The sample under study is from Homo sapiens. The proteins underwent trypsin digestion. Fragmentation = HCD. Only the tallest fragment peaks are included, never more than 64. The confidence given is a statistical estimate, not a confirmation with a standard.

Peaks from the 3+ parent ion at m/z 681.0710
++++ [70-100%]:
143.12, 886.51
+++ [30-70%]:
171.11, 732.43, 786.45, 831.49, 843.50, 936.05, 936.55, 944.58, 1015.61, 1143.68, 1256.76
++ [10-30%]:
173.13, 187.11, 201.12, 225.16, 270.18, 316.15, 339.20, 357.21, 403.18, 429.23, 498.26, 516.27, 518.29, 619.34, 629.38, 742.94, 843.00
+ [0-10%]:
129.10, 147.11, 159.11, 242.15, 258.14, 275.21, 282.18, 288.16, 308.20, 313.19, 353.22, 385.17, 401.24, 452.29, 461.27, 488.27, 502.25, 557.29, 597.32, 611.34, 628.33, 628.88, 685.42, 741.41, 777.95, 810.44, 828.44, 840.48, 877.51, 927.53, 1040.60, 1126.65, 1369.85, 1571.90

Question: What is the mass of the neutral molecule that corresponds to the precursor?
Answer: It is 2040.191 Da, since (m/z − 1.00728) × 3 gives that value.

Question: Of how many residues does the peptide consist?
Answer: The peptide has 20 residues.

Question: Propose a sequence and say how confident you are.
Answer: GIVSLSDILQALVLTGGEKK - 99%

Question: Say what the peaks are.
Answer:
- y1-H2O, 129.10
- a2, 143.12
- y1, 147.11
- int. VS-CO, 159.11
- b2, 171.11
- int. SL-CO, 173.13
- int. VS, 187.11
- int. SL, 201.12
- int. LQ, 242.15
- int. EK, 258.14
- b3, 270.18
- y2, 275.21
- int. SLS, 288.16
- int. LQA, 313.19
- int. LSD, 316.15
- b4-H2O, 339.20
- b4, 357.21
- int. SLSD, 403.18
- int. LSDI, 429.23
- b5-H2O, 452.29
- y4, 461.27
- y5, 518.29
- y6, 619.34
- y12(2+), 628.88
- y12(2+) iso1, 629.38
- y13(2+), 685.42
- y7, 732.43
- y14(2+), 742.94
- y15-NH3(2+), 777.95
- y15(2+), 786.45
- y8, 831.49
- y16(2+), 843.00
- y16(2+) iso1, 843.50
- y17-H2O(2+), 877.51
- y17(2+), 886.51
- y18(2+), 936.05
- y18(2+) iso1, 936.55
- y9, 944.58
- y10, 1015.61
- y11-NH3, 1126.65
- y11, 1143.68
- y12, 1256.76
- y13, 1369.85
- y15, 1571.90